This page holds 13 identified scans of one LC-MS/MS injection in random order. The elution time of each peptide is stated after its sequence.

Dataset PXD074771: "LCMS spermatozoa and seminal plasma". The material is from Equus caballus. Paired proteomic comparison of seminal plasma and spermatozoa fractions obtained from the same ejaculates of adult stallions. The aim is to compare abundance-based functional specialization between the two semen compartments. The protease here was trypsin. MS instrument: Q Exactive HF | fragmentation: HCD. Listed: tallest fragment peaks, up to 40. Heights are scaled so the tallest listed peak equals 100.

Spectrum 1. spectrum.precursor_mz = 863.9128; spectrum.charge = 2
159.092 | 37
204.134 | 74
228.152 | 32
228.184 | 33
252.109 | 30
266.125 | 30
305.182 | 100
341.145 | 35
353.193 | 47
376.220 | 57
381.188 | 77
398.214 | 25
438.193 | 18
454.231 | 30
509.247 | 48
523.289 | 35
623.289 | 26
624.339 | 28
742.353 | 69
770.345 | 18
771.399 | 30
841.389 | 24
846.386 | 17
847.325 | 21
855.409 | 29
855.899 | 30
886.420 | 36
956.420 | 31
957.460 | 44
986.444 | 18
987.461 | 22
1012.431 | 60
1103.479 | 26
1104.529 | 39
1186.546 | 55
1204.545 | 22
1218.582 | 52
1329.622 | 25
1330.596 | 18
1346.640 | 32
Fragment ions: 204.134 (y2+); 266.125 (int(HQ)); 305.182 (y3+); 353.193 (a4+); 376.220 (y4+); 381.188 (b4+); 509.247 (b5+); 523.289 (y5+); 623.289 (b6+); 624.339 (y6+); 742.353 (y13++); 771.399 (y7+); 841.389 (b8+); 855.409 (precursor-NH3++); 886.420 (y8+); 956.420 (b9+); 957.460 (y9+); 1103.479 (b10+); 1104.529 (y10+); 1186.546 (b11-H2O+); 1204.545 (b11+); 1218.582 (y11+); 1329.622 (y12-NH3+); 1346.640 (y12+)
Proposed peptide: GSVHQNFADFTFATGK [0.99]
Eluted at 33.1 min

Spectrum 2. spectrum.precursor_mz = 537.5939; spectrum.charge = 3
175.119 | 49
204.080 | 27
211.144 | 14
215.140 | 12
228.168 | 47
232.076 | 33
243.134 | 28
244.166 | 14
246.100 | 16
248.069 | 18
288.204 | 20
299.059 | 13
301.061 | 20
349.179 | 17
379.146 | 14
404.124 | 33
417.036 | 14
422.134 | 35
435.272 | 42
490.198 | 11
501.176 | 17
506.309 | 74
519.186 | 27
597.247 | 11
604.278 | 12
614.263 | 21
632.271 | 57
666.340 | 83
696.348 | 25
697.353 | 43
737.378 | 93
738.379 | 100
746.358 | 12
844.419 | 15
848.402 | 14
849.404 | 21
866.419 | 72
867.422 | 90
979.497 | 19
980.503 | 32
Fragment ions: 175.119 (y1+); 204.080 (int(AC[+57.0215]-CO)); 211.144 (int(PL)); 215.140 (int(LE-CO)); 232.076 (int(AC[+57.0215])); 243.134 (int(LE)); 248.069 (b2+); 288.204 (y2+); 379.146 (int(C[+57.0215]AF)); 404.124 (b4-H2O+); 422.134 (b4+); 435.272 (y3+); 501.176 (b5-H2O+); 506.309 (y4+); 519.186 (b5+); 604.278 (a6+); 614.263 (b6-H2O+); 632.271 (b6+); 666.340 (y5+); 737.378 (y6+); 848.402 (y7-H2O+); 866.419 (y7+); 979.497 (y8+)
Proposed peptide: C[+57.0215]SSSPLLEAC[+57.0215]AFLR [0.99]
Eluted at 41.4 min

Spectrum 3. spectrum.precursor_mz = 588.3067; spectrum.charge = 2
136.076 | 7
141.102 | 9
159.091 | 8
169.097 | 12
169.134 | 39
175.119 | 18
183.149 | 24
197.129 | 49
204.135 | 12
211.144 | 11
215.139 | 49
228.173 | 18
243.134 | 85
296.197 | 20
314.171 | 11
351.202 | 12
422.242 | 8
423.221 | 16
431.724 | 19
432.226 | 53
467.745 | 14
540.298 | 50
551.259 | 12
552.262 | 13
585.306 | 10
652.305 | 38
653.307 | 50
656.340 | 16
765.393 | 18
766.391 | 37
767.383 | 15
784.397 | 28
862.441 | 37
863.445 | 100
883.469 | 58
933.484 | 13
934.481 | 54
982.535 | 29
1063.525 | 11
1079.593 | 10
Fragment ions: 175.119 (y1+); 215.139 (a2+); 243.134 (b2+); 314.171 (b3+); 431.724 (y7++); 551.259 (y4+); 652.305 (y5+); 765.393 (y6+); 862.441 (y7+); 933.484 (y8+)
Proposed peptide: LEAPLTFNDR [0.99]
Eluted at 32.8 min

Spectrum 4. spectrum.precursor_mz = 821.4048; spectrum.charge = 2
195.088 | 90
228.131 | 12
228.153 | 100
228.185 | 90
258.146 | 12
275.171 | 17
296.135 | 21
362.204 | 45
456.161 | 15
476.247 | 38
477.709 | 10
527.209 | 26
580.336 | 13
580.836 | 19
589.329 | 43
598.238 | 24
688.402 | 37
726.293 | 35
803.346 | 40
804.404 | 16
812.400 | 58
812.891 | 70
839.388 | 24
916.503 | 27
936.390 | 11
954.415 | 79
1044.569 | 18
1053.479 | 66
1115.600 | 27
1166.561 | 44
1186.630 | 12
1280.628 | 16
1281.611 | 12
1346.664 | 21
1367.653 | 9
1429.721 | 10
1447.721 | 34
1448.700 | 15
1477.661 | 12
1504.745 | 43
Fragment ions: 195.088 (b2+); 258.146 (y2-NH3+); 275.171 (y2+); 296.135 (b3+); 362.204 (y3+); 456.161 (b4+); 476.247 (y4+); 477.709 (b9++); 527.209 (b5+); 589.329 (y5+); 598.238 (b6+); 688.402 (y6+); 726.293 (b7+); 812.400 (precursor-H2O++); 812.891 (precursor-NH3++); 839.388 (b8+); 916.503 (y8+); 936.390 (b9-H2O+); 954.415 (b9+); 1044.569 (y9+); 1053.479 (b10+); 1115.600 (y10+); 1166.561 (b11+); 1186.630 (y11+); 1280.628 (b12+); 1346.664 (y12+); 1367.653 (b13+); 1429.721 (y13-H2O+); 1447.721 (y13+); 1477.661 (b14-H2O+); 1504.745 (y14+)
Proposed peptide: HGTC[+57.0215]AAQLDVLNSQK [0.99]
Eluted at 23.6 min

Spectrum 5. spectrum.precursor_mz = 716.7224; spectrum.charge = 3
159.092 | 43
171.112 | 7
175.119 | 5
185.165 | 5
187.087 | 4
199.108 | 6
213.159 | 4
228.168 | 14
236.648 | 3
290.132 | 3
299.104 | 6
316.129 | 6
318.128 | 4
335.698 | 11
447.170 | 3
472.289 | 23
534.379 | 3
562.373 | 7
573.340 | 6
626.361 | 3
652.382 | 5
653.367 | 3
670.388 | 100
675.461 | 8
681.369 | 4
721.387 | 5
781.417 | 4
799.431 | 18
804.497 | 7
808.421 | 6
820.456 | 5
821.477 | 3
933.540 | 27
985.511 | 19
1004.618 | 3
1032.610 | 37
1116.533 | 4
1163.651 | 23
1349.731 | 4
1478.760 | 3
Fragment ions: 159.092 (W immonium); 171.112 (int(PT-CO)); 175.119 (y1+); 185.165 (a2+); 199.108 (int(PT)); 213.159 (b2+); 236.648 (y4++); 290.132 (int(MW-CO)); 316.129 (int(WE)); 318.128 (int(MW)); 335.698 (y6++); 447.170 (int(MWE)); 472.289 (y4+); 534.379 (a5+); 562.373 (b5+); 573.340 (y5+); 652.382 (y6-H2O+); 653.367 (y6-NH3+); 670.388 (y6+); 675.461 (b6+); 781.417 (y7-H2O+); 799.431 (y7+); 804.497 (b7+); 933.540 (b8+); 985.511 (y8+); 1004.618 (a9+); 1032.610 (b9+); 1163.651 (b10+); 1349.731 (b11+); 1478.760 (b12+)
Proposed peptide: LVVLHLEEVMWEPTPSLR [0.99]
Eluted at 43.6 min

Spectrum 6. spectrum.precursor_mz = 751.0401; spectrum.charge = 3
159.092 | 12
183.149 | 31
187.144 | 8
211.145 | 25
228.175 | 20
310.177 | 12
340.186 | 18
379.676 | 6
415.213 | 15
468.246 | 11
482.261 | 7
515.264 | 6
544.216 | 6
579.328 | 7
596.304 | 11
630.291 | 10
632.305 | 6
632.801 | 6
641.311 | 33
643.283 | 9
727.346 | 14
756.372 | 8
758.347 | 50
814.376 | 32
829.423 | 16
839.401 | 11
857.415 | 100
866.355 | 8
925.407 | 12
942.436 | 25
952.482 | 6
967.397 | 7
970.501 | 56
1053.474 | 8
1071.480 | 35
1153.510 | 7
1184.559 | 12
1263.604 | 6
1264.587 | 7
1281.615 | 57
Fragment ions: 183.149 (int(IP-CO)); 187.144 (a2+); 211.145 (int(IP)); 310.177 (y2+); 340.186 (int(PLE)); 379.676 (b6++); 468.246 (int(PLEQ)); 482.261 (y4+); 515.264 (b4+); 544.216 (int(YHDQ)); 596.304 (y5+); 630.291 (b5+); 632.305 (y11-H2O++); 632.801 (y11-NH3++); 641.311 (y11++); 727.346 (y6+); 758.347 (b6+); 814.376 (y7+); 829.423 (a7+); 839.401 (b7-H2O+); 857.415 (b7+); 925.407 (y8-NH3+); 942.436 (y8+); 952.482 (b8-H2O+); 970.501 (b8+); 1053.474 (y9-H2O+); 1071.480 (y9+); 1184.559 (y10+); 1263.604 (y11-H2O+); 1264.587 (y11-NH3+); 1281.615 (y11+)
Proposed peptide: TIYHDQVIPLEQSMNTAYK [0.99]
Eluted at 34.4 min

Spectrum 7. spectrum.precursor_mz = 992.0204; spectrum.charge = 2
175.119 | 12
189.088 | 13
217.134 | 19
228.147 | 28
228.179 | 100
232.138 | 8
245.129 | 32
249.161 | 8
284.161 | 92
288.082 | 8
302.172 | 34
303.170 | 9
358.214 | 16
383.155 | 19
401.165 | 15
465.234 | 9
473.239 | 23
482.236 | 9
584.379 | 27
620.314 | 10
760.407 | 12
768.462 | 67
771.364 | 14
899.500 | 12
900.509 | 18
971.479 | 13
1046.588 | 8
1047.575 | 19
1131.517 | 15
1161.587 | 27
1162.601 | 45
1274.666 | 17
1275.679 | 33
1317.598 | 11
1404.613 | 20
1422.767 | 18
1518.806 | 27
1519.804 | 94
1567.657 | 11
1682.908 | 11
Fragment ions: 189.088 (b2+); 284.161 (b3-H2O+); 302.172 (b3+); 358.214 (int(PFL)); 465.234 (b4+); 473.239 (int(PFLD)); 584.379 (y5+); 768.462 (y7+); 899.500 (y8+); 1046.588 (y9+); 1161.587 (y10+); 1274.666 (y11+); 1518.806 (y13+)
Proposed peptide: TSIYPFLDFMPSPQLVK [0.99]
Eluted at 50.2 min

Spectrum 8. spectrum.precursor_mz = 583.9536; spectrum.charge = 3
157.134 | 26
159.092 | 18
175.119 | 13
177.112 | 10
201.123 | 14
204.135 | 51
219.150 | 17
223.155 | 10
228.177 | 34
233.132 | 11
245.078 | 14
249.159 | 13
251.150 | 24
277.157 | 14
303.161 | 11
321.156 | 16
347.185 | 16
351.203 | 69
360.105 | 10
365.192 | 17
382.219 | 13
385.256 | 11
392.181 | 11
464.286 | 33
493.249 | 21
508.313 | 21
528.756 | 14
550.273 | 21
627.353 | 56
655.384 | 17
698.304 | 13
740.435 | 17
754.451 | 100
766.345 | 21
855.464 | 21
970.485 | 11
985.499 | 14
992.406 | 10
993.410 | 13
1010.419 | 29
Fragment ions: 204.135 (y2+); 223.155 (a2+); 245.078 (int(DE)); 249.159 (int(IY-CO)); 251.150 (b2+); 277.157 (int(IY)); 347.185 (b3-H2O+); 351.203 (y3+); 360.105 (int(DED)); 365.192 (b3+); 392.181 (int(DIY)); 464.286 (y4+); 493.249 (b4+); 550.273 (b5+); 627.353 (y5+); 740.435 (y6+); 766.345 (b7+); 855.464 (y7+); 992.406 (b9-H2O+); 993.410 (b9-H2O+ isotope); 1010.419 (b9+)
Proposed peptide: HLNQGTDEDIYLFGK [0.99]
Eluted at 32.8 min

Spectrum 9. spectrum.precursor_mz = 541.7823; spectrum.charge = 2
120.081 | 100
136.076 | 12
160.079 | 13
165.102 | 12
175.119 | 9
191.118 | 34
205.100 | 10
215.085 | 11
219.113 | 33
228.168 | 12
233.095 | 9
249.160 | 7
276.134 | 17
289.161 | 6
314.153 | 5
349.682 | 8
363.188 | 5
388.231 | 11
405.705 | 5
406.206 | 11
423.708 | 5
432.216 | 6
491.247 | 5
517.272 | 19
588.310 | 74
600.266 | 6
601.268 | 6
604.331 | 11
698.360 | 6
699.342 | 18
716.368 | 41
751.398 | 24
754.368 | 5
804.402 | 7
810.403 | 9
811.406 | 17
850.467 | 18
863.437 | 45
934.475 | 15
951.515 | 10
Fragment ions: 120.081 (F immonium); 205.100 (a2+); 215.085 (b2-H2O+); 233.095 (b2+); 314.153 (b3-H2O+); 363.188 (y3+); 491.247 (y4+); 604.331 (y5+); 751.398 (y6+); 804.402 (b7-NH3+); 850.467 (y7+); 951.515 (y8+)
Proposed peptide: MTVFIQTDK [0.99]
Eluted at 29.6 min

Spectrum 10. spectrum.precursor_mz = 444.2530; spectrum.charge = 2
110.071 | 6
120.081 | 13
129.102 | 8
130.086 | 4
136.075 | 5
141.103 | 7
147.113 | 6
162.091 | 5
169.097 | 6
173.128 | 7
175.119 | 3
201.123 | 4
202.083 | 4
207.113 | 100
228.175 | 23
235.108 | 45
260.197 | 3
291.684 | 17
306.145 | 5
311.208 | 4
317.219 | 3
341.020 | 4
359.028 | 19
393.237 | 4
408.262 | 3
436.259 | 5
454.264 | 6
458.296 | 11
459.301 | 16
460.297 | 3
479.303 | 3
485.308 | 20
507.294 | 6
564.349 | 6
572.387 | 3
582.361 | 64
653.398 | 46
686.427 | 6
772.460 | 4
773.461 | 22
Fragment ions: 120.081 (F immonium); 129.102 (y1-H2O+); 130.086 (y1-NH3+); 141.103 (int(AP-CO)); 147.113 (y1+); 169.097 (int(AP)); 207.113 (a2+); 235.108 (b2+); 260.197 (y2+); 291.684 (y6++); 306.145 (b3+); 317.219 (y3+); 436.259 (int(PPAGI)); 485.308 (y5+); 582.361 (y6+); 653.398 (y7+)
Proposed peptide: SFAPPAGIK [0.99]
Eluted at 25.2 min

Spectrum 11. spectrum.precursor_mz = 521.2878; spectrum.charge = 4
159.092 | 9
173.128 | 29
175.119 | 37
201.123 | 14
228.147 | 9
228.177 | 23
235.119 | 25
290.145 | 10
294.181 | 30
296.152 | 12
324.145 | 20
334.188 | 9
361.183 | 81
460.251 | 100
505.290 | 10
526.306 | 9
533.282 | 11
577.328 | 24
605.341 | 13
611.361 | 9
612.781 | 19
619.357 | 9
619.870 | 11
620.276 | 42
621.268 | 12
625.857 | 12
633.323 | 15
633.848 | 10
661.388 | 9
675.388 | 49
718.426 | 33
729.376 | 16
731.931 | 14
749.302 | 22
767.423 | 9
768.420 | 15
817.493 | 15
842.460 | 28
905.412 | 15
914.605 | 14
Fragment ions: 173.128 (int(SL-CO)); 175.119 (y1+); 201.123 (int(SL)); 235.119 (int(PH)); 290.145 (y2+); 334.188 (b3+); 361.183 (y3+); 460.251 (y4+); 526.306 (b10++); 533.282 (int(PHLGQ)); 605.341 (b6+); 611.361 (b12++); 619.357 (int(PHSLAL)); 620.276 (y5+); 633.323 (y11++); 675.388 (b13++); 718.426 (b7+); 731.931 (b14++); 817.493 (b8+)
Proposed peptide: VPHSLALVPHLGQLC[+57.0215]VADR [0.99]
Eluted at 34.6 min

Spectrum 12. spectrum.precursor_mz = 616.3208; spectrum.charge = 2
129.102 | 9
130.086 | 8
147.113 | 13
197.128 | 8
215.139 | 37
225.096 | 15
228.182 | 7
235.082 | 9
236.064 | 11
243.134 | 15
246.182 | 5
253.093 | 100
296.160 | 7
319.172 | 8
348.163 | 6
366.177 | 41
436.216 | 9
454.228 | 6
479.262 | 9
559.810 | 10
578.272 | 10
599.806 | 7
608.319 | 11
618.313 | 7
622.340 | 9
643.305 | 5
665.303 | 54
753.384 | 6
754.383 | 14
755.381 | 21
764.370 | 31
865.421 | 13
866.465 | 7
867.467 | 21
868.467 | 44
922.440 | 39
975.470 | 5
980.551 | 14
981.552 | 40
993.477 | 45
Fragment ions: 129.102 (y1-H2O+); 130.086 (y1-NH3+); 147.113 (y1+); 225.096 (a2+); 235.082 (b2-H2O+); 246.182 (y2+); 253.093 (b2+); 348.163 (b3-H2O+); 366.177 (b3+); 479.262 (b4+); 622.340 (y6+); 753.384 (y7+); 866.465 (y8+)
Proposed peptide: DHLLMSTSTVK [0.99]
Eluted at 22.2 min

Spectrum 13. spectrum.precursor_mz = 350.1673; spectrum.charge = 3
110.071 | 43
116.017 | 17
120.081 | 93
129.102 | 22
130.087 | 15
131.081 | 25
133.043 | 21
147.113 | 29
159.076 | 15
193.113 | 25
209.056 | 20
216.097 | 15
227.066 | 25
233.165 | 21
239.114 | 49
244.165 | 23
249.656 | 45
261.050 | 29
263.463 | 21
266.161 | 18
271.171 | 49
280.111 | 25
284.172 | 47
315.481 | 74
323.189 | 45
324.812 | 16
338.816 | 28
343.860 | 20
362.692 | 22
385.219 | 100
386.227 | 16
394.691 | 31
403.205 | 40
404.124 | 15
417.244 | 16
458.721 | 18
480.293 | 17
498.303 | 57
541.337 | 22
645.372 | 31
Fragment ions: 110.071 (H immonium); 120.081 (F immonium); 129.102 (y1-H2O+); 130.087 (y1-NH3+); 133.043 (C(cam) immonium); 147.113 (y1+); 193.113 (y3++); 216.097 (a2+); 227.066 (b2-NH3+); 239.114 (int(TH)); 249.656 (y4++); 266.161 (y2-H2O+); 284.172 (y2+); 323.189 (y5++); 385.219 (y3+); 394.691 (y6-NH3++); 403.205 (y6++); 404.124 (b3+); 458.721 (y7-H2O++); 480.293 (y4-H2O+); 498.303 (y4+); 645.372 (y5+)
Proposed peptide: NEC[+57.0215]FLTHK [0.99]
Eluted at 15.2 min